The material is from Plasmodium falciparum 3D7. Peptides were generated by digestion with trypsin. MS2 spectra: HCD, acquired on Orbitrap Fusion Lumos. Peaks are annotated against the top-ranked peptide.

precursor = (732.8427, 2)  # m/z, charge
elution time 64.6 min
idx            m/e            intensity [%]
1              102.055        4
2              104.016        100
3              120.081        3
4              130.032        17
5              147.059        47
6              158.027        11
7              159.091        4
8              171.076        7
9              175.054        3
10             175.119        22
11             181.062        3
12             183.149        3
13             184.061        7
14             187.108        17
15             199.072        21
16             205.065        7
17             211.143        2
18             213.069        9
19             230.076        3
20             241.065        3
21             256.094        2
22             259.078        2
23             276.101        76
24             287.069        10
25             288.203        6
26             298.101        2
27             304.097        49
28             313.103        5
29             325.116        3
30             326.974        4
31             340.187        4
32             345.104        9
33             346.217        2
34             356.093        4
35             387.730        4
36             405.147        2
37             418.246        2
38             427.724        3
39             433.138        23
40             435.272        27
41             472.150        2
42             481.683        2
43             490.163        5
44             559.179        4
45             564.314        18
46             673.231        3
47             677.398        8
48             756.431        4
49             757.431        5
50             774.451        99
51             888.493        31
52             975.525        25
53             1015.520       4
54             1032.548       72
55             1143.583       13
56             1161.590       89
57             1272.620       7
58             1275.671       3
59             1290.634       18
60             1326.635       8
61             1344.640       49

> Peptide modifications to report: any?
Yes, it is modified: propionamide on C1.

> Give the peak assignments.
y1 175.119 | y2 288.203 | y3 435.272 | y4 564.314 | y5 677.398 | y6 774.451 | y6++ 387.730 | y7 888.493 | y8 975.525 | y9 1032.548 | y10 1161.590 | y11 1290.634 | b2 304.097 | b3 433.138 | b4 490.163 | y3-NH3 418.246 | y6-NH3 757.431 | y9-NH3 1015.520 | y10-H2O 1143.583 | y11-H2O 1272.620 | b4-H2O 472.150 | b5-H2O 559.179 | b6-H2O 673.231 | a1 147.059 | a2 276.101 | a3 405.147 | internal-PL-CO 183.149 | internal-PL 211.143 | internal-PLE 340.187 | imm(E) 102.055 | imm(F) 120.081

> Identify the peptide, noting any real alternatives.
C[Propionamide]EEGSNPLEFLR (90%)

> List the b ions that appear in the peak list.
b2, b3 and b4.